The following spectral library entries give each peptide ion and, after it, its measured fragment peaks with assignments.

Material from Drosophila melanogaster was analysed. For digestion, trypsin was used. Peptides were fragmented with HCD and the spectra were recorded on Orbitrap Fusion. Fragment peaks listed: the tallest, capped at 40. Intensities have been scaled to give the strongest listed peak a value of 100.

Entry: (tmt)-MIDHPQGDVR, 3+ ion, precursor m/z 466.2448
589.321 : 100 "b3";
274.187 : 80 "y2";
671.347 : 25 "y6";
574.294 : 24 "y5";
361.210 : 22 "b1";
230.170 : 20 "whole tag";
175.119 : 18 "y1";
474.294 : 12 "b2";
726.380 : 12 "b4";
398.167 : 12 "internal PQGD";
698.385 : 11 "a4";
446.235 : 11 "y4";
557.267 : 10 "y5-NH3";
226.118 : 9 "internal PQ";
376.275 : 9;
333.215 : 8 "a1";
489.286 : 8;
491.302 : 6;
336.177 : 6 "y6 2+";
517.337 : 6;
257.161 : 5 "y2-NH3";
158.092 : 5 "y1-NH3";
381.140 : 4;
198.124 : 4 "internal PQ-CO";
363.693 : 4 "b4 2+";
446.299 : 4 "a2";
301.114 : 4 "internal QGD";
603.329 : 4;
340.691 : 3;
349.696 : 3;
491.321 : 3;
708.370 : 3 "b4-H2O";
590.370 : 3;
418.250 : 3;
556.283 : 3 "y5-H2O";
327.663 : 3 "y6-NH3 2+";
591.320 : 3;
283.140 : 3 "internal PQG";
248.181 : 3;
142.097 : 3
Reliability: 0.99

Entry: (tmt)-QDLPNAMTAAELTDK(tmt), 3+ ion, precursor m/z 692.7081
586.339 : 100 "b3";
592.349 : 65 "y3";
376.275 : 60 "y1";
868.472 : 57 "b6";
797.435 : 49 "b5";
473.255 : 47 "b2";
434.739 : 39;
491.302 : 36 "y2";
230.170 : 30 "whole tag";
705.434 : 30 "y4";
212.103 : 23 "internal PN";
399.220 : 18;
834.476 : 16 "y5";
905.513 : 14 "y6";
542.280 : 13;
541.778 : 12;
999.512 : 11 "b7";
286.121 : 11;
215.085 : 10;
840.477 : 10 "a6";
497.217 : 8;
173.092 : 8 "internal TA";
342.199 : 7;
201.087 : 7 "internal AE";
283.140 : 7 "internal PNA";
551.284 : 6;
550.783 : 6;
533.264 : 6;
563.801 : 6;
480.190 : 6;
976.550 : 5 "y7";
358.228 : 5 "b1";
816.466 : 5 "y5-H2O";
558.344 : 5 "a3";
577.798 : 5;
577.296 : 5;
215.139 : 4 "internal LT";
1078.600 : 4 "y8 13C";
1077.597 : 4 "y8";
563.299 : 4
Reliability: 0.99

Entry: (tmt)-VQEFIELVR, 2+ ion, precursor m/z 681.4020
376.275 : 100;
230.170 : 87 "whole tag";
975.533 : 60 "b6";
1204.671 : 47;
1206.678 : 46;
733.407 : 45 "b4";
175.119 : 43 "y1";
586.339 : 33 "b3";
1033.566 : 33 "y8";
475.343 : 27;
846.491 : 25 "b5";
590.370 : 24;
833.551 : 24;
1203.671 : 24;
326.109 : 22;
830.460 : 22;
329.238 : 22 "b1";
301.243 : 21 "a1";
387.271 : 21 "y3";
457.296 : 19 "b2";
1088.617 : 19 "b7";
523.343 : 19;
440.306 : 17;
120.081 : 17 "immonium F";
776.465 : 17 "y6";
1030.575 : 17;
397.146 : 16;
587.375 : 15;
716.417 : 14;
832.548 : 13;
473.328 : 12;
1132.634 : 12;
648.851 : 11;
905.507 : 11 "y7";
943.543 : 10;
657.412 : 10;
257.160 : 10 "y2-NH3";
648.350 : 10;
308.098 : 8;
622.411 : 8
Reliability: 0.99

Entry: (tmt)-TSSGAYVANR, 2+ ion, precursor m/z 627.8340
633.342 : 100 "b5";
796.407 : 92 "b6";
230.171 : 79 "whole tag";
175.119 : 73 "y1";
1097.543 : 58;
136.076 : 45 "immonium Y";
1099.550 : 45;
272.136 : 34 "y2-NH3";
924.458 : 31 "y9";
1096.543 : 31;
331.219 : 30 "b1";
895.477 : 29 "b7";
562.306 : 26 "b4";
303.224 : 24 "a1";
605.349 : 20 "a5";
1025.506 : 19;
619.329 : 18 "precursor-NH3 2+";
343.173 : 18 "y3-NH3";
768.412 : 18 "a6";
255.109 : 17;
158.093 : 17 "y1-NH3";
326.147 : 17;
618.833 : 16 "precursor-H2O 2+";
418.251 : 14 "b2";
360.200 : 14 "y3";
837.425 : 14 "y8";
750.393 : 13 "y7";
966.514 : 12 "b8";
605.825 : 12;
188.160 : 11;
287.192 : 10;
505.284 : 10 "b3";
289.163 : 9 "y2";
176.160 : 9;
459.269 : 9 "y4";
622.334 : 8 "y5";
390.256 : 7 "a2";
238.083 : 7;
1079.523 : 7;
1082.529 : 7
Reliability: 0.99

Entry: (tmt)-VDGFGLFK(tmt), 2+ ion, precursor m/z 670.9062
230.170 : 100 "whole tag";
444.265 : 61 "b2";
1183.672 : 54;
897.540 : 45 "y6";
376.275 : 38 "y1";
754.503 : 37;
1185.679 : 33;
523.344 : 30 "y2";
359.192 : 29;
705.377 : 29 "b5";
555.407 : 28;
1012.567 : 26 "y7";
693.450 : 26 "y4";
818.461 : 25 "b6";
301.244 : 25 "a1";
626.444 : 25;
456.338 : 24;
1182.672 : 23;
329.238 : 23 "b1";
343.254 : 18;
620.360 : 16 "a4";
648.356 : 16 "b4";
501.287 : 16 "b3";
790.466 : 14 "a6";
965.530 : 13 "b7";
280.165 : 10;
840.467 : 10;
636.428 : 10 "y3";
1111.635 : 10;
326.171 : 9;
867.587 : 9;
571.365 : 8;
840.518 : 8 "y5";
197.092 : 8;
643.470 : 8;
981.630 : 8;
229.118 : 7;
983.540 : 7;
211.108 : 7;
647.393 : 7
Reliability: 0.90

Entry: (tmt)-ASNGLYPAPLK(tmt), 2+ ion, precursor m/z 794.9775
586.412 : 100 "y3";
754.502 : 81 "y5";
672.388 : 76 "b5";
230.170 : 75 "whole tag";
835.451 : 65 "b6";
376.275 : 52 "y1";
559.303 : 46 "b4";
644.393 : 45 "a5";
301.207 : 24 "b1";
807.456 : 22 "a6";
917.566 : 19 "y6";
502.282 : 17 "b3";
1003.541 : 17 "b8";
273.212 : 16 "a1";
657.450 : 14 "y4";
388.239 : 14 "b2";
444.302 : 14;
343.254 : 10;
557.386 : 9;
1432.823 : 9;
786.966 : 9 "precursor-NH3 2+ 13C";
1431.822 : 8;
315.259 : 7;
531.309 : 6 "a4";
786.468 : 6 "precursor-NH3 2+";
975.546 : 6 "a8";
489.359 : 6 "y2";
474.287 : 6 "a3";
360.244 : 5 "a2";
932.504 : 5 "b7";
136.076 : 5 "immonium Y";
188.160 : 4;
599.384 : 4;
597.377 : 4;
428.286 : 4;
818.421 : 4 "b6-NH3";
431.296 : 4;
429.284 : 4;
720.449 : 4;
176.160 : 4
Reliability: 0.99